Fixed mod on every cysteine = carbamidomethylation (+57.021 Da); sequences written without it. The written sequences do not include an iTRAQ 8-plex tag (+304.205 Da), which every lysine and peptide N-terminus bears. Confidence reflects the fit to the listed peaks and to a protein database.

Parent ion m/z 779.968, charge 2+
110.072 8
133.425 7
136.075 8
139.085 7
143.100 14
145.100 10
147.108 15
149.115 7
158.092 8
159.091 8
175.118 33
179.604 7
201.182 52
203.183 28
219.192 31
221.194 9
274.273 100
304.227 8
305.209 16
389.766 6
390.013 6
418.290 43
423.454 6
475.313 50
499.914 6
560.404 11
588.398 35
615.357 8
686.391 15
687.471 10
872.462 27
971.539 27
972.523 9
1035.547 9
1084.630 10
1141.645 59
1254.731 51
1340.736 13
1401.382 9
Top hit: LGLVWAALQGAR
Assignment confidence: 99%
Alternatives: n/a
Formula: C65[13C]7H119N20[15N]O17; Share of listed intensity explained: 46%; Protein: Laminin subunit alpha-5 (LAMA5, O15230); Residues: 2583-2594; Observed mass: 1557.921 Da; Order not fixed by the main ion series: A7-A11
Ion assignments:
- y1, 175.118
- y6, 615.357
- y7, 686.391
- y8, 872.462
- y9, 971.539
- y10, 1084.630
- y11, 1141.645
- b1, 418.290
- b2, 475.313
- b3, 588.398
- b4, 687.471
- y1-NH3, 158.092
- a3, 560.404
- Imm-W, 159.091
- whole tag, 305.209

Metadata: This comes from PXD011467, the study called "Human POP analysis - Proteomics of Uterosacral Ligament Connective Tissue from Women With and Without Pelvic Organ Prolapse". Species of origin: Homo sapiens. Cleaved with trypsin. Measurements were performed with Q Exactive as the instrument.